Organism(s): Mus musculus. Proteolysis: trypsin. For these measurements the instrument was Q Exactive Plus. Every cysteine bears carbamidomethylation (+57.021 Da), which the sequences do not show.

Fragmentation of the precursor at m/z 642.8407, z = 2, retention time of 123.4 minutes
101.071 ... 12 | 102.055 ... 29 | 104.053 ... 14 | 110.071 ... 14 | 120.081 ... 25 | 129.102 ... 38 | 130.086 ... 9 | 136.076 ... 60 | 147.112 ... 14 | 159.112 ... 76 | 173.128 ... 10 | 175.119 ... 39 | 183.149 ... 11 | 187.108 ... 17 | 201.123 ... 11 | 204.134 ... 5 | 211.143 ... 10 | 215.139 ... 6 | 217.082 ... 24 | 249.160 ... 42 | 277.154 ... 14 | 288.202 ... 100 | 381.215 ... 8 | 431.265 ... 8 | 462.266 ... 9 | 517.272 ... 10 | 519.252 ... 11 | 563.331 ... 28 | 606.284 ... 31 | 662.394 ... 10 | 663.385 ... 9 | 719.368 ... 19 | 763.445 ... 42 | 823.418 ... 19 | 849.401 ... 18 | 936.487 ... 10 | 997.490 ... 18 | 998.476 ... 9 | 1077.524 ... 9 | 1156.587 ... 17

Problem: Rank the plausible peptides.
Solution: KGYICIFDIR
Confidence: confident, 99%
Other possibilities: none

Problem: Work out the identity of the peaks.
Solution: 120.081 = imm F; 136.076 = imm Y; 175.119 = y1; 288.202 = y2; 462.266 = b4; 663.385 = y5; 823.418 = y6; 936.487 = y7; 997.490 = b8; 1156.587 = y9

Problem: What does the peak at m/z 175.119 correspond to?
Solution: The peak at m/z 175.119 is the ion y1, which here means the last residue (R), charge 1+.

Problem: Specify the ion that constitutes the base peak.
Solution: m/z 288.202 is due to y2, that is, the last 2 residues (IR), charge 1+.

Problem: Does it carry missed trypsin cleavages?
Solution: 1 skipped, after K1.